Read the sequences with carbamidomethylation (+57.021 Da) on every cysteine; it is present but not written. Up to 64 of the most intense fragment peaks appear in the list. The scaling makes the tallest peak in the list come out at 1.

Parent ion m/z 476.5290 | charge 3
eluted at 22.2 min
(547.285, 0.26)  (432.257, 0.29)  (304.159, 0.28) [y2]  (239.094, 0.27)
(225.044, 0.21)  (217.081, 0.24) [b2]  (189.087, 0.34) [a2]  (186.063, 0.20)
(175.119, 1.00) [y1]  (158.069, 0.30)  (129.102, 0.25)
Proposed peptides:
1. TDGCVFDDDVER [strong]
Share of listed intensity explained: 51% | Cleavages seen: 3 of 11 | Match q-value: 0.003 | Neutral mass: 1426.565 Da

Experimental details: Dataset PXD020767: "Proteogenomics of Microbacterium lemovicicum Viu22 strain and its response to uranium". Organism of origin: Microbacterium sp. LEw-1055. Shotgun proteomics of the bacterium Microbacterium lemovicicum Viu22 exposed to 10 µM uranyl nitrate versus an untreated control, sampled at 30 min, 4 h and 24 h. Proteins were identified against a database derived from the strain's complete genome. Experimental condition: strain: Viu22. Protease for the digest: trypsin. Mass spectrometer used: Q Exactive HF.